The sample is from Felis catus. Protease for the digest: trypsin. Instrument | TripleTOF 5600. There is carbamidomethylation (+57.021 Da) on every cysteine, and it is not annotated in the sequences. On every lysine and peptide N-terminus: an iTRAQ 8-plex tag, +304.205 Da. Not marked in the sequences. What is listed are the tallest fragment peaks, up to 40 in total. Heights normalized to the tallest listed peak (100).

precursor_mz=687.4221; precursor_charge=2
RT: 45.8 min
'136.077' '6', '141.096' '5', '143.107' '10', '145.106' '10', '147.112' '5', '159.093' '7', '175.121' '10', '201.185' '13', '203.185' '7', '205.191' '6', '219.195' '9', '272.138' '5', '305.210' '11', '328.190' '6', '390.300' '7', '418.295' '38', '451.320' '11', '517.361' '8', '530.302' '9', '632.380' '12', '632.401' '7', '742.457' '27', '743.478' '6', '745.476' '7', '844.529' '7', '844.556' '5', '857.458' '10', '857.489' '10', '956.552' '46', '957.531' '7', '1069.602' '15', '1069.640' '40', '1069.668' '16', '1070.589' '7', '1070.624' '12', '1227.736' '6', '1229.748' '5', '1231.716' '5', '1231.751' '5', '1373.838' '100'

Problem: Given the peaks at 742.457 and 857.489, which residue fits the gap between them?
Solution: Between the peaks lies a gap of 115.032, matching aspartate (D), for which the residue mass is 115.027.

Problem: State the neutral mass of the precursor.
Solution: Subtract 1.00728 from the m/z and multiply the result by 2: 1372.830 Da.

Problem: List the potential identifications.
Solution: IVDLVLQNR (99%)

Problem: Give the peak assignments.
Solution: 175.121 y1 | 272.138 y2-NH3 | 390.300 a1 | 418.295 b1 | 517.361 b2 | 530.302 y4 | 632.401 b3 | 742.457 y6 | 745.476 b4 | 844.556 b5 | 857.489 y7 | 956.552 y8 | 1373.838 p